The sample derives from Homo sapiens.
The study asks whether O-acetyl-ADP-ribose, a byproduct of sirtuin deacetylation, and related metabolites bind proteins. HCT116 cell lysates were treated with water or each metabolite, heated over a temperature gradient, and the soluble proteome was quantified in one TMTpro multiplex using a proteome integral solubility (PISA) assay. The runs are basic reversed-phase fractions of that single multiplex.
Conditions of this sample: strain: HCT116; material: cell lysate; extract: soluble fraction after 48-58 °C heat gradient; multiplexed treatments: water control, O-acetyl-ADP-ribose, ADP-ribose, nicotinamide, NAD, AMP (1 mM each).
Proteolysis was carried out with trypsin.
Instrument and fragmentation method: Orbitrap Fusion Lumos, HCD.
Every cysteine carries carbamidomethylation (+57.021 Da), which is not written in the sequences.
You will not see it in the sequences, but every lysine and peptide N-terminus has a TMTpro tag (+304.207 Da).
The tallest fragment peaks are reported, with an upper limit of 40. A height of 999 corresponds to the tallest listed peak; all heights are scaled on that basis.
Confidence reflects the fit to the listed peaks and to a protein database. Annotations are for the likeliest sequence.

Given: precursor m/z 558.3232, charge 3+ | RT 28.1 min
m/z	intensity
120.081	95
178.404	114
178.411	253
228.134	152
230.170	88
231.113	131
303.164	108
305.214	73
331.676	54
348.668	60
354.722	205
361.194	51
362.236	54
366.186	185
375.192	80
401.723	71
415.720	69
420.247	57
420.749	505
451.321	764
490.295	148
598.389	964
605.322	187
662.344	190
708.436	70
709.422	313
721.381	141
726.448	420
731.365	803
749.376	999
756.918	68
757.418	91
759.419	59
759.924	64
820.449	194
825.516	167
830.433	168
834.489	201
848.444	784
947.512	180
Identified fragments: 451.321 y1, 598.389 y2, 726.448 y3, 825.516 y4, 362.236 b1, 490.295 b2, 605.322 b3, 662.344 b4, 749.376 b5, 848.444 b6, 947.512 b7, 708.436 y3-H2O, 709.422 y3-NH3, 731.365 b5-H2O, 830.433 b6-H2O, 721.381 a5, 820.449 a6, 228.134 int VQ, 120.081 Imm-F, 305.214 cleaved tag
Ranked matches: {"GQDGSVVQFK": "confident, 99%"}
Elemental formula: C62[13C]14H123N15[15N]4O22 | Calculated mass: 1671.9441 Da | Precursor error: +2.2 ppm | Backbone bonds with an ion: 9 of 9 | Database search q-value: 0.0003 | Precursor neutral mass: 1671.948 Da | Residues whose order the peaks leave open: none